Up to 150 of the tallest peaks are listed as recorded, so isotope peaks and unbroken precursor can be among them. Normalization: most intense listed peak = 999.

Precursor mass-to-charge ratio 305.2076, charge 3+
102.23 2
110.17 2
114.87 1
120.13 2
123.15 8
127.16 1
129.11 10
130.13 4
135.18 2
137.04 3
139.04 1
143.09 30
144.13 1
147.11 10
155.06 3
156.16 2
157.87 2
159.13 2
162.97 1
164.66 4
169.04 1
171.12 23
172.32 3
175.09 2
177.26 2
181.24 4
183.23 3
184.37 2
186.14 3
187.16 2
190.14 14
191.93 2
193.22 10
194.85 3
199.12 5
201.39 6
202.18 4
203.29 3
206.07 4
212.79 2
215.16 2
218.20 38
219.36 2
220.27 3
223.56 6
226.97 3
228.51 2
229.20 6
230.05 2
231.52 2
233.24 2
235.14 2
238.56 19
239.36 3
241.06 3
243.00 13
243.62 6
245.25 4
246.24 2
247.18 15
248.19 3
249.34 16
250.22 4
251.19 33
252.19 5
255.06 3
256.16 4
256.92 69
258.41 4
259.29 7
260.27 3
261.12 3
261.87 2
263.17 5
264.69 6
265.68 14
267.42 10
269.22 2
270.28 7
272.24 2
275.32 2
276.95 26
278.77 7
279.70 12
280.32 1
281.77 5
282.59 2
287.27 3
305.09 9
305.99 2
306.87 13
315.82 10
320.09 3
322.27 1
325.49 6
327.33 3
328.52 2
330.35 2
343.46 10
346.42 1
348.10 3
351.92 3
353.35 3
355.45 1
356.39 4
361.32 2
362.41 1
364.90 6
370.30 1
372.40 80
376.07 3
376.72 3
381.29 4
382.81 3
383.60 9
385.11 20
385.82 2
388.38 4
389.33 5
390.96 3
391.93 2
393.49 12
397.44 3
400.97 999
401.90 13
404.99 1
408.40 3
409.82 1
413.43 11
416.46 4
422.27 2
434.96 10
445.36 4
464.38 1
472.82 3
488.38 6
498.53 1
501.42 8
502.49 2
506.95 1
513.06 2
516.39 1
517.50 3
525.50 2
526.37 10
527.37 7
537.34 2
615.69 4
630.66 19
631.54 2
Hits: {"IGLEIIKK": 0.99}
Mods: none
Chemical formula: C43H80N10O11
Precursor error: +0.2 ppm
Bond coverage: 3 of 7
Residues the ladder does not order: L3-E4, I5-K8
Labelled peaks:
143.09: a_2
171.12: b_2
251.19: y_4 2+
372.40: y_6 2+
400.97: y_7 2+

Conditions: Species sampled: Sus scrofa domesticus. The study characterises the proteomes of boar epididymal spermatozoa, ejaculated spermatozoa and seminal plasma to identify seminal plasma proteins bound to ejaculated sperm. Pooled samples from several boars were separated by SDS-PAGE into 20 gel bands each, and each band was analysed by nanoLC-MS/MS, in technical triplicate for the sperm samples. The sample: strain: Pietrain; material: ejaculated spermatozoa; health: mature fertile; fraction: gel band 3; extract: SDS extraction, SDS-PAGE in-gel tryptic digest. Digested with trypsin. Fragmentation was carried out by CID, with LTQ Orbitrap Velos as the instrument. Fragment m/z values are accurate only to about 0.5.